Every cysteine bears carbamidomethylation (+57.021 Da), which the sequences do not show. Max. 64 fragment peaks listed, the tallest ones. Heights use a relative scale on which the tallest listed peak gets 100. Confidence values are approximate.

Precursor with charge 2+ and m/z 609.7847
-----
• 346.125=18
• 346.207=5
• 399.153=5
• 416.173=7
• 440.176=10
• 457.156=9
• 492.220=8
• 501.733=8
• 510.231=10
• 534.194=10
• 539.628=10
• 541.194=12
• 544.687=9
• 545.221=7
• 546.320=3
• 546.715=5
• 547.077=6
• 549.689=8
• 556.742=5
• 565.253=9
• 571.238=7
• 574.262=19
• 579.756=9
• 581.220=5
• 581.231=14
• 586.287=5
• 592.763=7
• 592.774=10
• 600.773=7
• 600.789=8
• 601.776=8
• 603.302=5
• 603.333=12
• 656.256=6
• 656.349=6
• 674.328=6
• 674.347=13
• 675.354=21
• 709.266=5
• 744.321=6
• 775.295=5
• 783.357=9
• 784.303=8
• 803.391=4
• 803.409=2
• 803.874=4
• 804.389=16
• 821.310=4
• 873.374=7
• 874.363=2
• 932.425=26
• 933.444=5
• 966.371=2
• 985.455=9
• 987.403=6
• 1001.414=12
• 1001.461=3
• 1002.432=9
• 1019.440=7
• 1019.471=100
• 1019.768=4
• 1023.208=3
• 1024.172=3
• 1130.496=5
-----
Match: AQSEEAQEQAK
ID confidence: very strong
Mods: none
Formula: C48H79N15O22
Calculated mass: 1217.5524 Da
Precursor error: +2.0 ppm
Explained intensity: 48%
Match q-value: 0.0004
Organism: Pichia kluyveri
Observed mass: 1217.555 Da
Labelled peaks: 346.125 -> internal-SEE | 346.207 -> y3 | 399.153 -> b4-NH3 | 416.173 -> b4 | 510.231 -> y9++ | 545.221 -> b5 | 565.253 -> y10-H2O++ | 574.262 -> y10++ | 586.287 -> y5-NH3 | 600.773 -> parent-H2O++ | 603.302 -> y5 | 656.349 -> y6-H2O | 674.347 -> y6 | 744.321 -> b7 | 803.391 -> y7 | 873.374 -> b8 | 932.425 -> y8 | 1001.414 -> b9 | 1001.461 -> y9-H2O | 1002.432 -> y9-NH3 | 1019.471 -> y9 | 1130.496 -> y10-NH3

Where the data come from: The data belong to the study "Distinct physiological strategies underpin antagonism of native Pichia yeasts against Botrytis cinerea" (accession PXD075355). The study covers Pichia kudriavzevii and Pichia kluyveri. Sample details: material: cells from culture; treatment: mono-culture. The protease used was trypsin. Acquired on timsTOF Pro.